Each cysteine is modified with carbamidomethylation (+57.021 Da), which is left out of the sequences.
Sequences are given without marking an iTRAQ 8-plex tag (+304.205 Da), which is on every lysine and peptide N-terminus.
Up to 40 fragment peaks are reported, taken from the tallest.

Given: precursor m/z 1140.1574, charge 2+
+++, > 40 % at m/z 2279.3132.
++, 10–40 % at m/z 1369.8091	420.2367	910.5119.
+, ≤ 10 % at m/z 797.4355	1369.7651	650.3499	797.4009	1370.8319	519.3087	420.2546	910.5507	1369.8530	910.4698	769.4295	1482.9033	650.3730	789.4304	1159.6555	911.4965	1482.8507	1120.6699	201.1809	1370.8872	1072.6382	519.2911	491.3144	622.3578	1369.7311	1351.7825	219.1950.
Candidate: DVMFLPISGLIGTNLQTR, probability 90%
Calculated mass: 2278.2662 Da
Precursor mass error: +14.9 ppm
Residues the ladder does not order: P6-I7, S8-I11, G12-R18
Assignments:
420.2367,b1
910.5119,b5
1369.7651,y13
650.3499,b3
519.3087,b2
789.4304,y7
1159.6555,y11
1482.8507,y14
491.3144,a2
622.3578,a3
1351.7825,y13-H2O

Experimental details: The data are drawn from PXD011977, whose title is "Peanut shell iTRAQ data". The sample derives from Arachis hypogaea. Sample conditions: run type: fraction series; material: shell; extract: high-pH reversed-phase peptide fraction; itraq channels: mixed treatment conditions. Protease used: trypsin. Analysis was carried out on TripleTOF 5600.